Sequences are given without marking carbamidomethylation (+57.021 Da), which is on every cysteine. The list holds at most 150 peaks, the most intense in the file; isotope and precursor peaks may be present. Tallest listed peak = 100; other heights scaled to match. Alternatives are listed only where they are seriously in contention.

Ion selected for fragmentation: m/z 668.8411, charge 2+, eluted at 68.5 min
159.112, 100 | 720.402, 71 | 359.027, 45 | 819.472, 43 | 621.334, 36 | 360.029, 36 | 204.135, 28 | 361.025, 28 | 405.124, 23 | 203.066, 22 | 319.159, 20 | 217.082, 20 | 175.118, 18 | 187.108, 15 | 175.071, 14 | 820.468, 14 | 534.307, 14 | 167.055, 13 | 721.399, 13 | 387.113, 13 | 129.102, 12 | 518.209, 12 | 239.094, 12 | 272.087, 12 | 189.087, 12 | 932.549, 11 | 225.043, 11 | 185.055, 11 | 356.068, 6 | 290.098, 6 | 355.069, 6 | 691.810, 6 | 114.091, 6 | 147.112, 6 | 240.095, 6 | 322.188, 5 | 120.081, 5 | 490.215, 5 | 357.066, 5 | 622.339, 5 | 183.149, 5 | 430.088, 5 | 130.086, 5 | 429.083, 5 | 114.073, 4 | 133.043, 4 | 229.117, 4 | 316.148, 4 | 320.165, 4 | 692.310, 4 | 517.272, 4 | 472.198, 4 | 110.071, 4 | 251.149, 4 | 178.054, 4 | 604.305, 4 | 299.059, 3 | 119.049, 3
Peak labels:
175.118 → y1
534.307 → y4
621.334 → y5
720.402 → y6
819.472 → y7
932.549 → y8
203.066 → b2
290.098 → b3
405.124 → b4
518.209 → b5
517.272 → y4-NH3
604.305 → y5-NH3
185.055 → b2-H2O
272.087 → b3-H2O
387.113 → b4-H2O
175.071 → a2
490.215 → a5
159.112 → int VS-CO
187.108 → int VS
229.117 → int DL
316.148 → int SDL
622.339 → y5 isotope
721.399 → y6 isotope
Rank 1: DSSDLVVSPYVR 99%
Modifications: none; Molecular formula: C58H93N15O21; Calculated monoisotopic mass: 1335.6670 Da; Cleavages seen: 8 of 11; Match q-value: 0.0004; Stretches of unproven order: D1-S2, P9-V11

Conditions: Sample conditions: organism: Mycobacterium smegmatis; material: cell lysate immunoprecipitate; treatment: anti-FLAG pull-down; time: 12 h growth. Digest: trypsin. These are HCD spectra acquired on orbitrap.